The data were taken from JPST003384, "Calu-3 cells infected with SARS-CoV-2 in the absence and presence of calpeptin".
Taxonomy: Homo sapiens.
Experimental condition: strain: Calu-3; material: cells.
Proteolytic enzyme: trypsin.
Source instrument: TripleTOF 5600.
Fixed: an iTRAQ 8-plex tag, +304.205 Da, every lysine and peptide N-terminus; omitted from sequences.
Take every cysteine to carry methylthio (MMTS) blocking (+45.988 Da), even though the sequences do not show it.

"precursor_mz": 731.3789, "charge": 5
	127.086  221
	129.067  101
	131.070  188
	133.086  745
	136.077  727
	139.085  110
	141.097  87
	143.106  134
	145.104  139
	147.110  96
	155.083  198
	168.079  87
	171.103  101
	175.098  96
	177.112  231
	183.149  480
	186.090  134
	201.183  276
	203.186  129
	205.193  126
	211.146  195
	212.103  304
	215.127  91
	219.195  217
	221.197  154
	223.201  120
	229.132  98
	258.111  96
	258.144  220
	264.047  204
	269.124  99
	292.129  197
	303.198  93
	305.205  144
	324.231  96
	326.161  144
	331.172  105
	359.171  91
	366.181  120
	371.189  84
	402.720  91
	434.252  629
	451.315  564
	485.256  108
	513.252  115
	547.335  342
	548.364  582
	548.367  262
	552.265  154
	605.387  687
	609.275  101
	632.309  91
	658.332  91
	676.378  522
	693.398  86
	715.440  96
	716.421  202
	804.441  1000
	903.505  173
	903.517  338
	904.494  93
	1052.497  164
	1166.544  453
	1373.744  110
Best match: ELEQVCNPIISGLYQGAGGPGPGGFGAQGPK
Confidence in the match: strong, 90%
Chemical formula: C147[13C]14H254N42[15N]2O48S2; Calculated monoisotopic mass: 3651.8639 Da; Precursor mass error: -1.6 ppm; Matched intensity: 50%; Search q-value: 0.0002; From protein: Heat shock 70 kDa protein 1A (HSPA1A, P0DMV8); Protein positions: 598-628; Protein's organism: Homo sapiens
Peak assignments:
b4 804.441
imm(Y) 136.077
y3 605.387
b1 434.252
y1 451.315
b3 676.378
b7 1166.544
b2 547.335
internal-NP 212.103
y2 548.367
internal-ISG 258.144
internal-CN 264.047
y4-NH3 716.421
internal-YQ 292.129
b5 903.505
b6 1052.497
y12 1373.744
internal-GGPG 269.124
y4-H2O 715.440
y3++ 303.198
internal-PGGF 359.171
internal-LEQ 371.189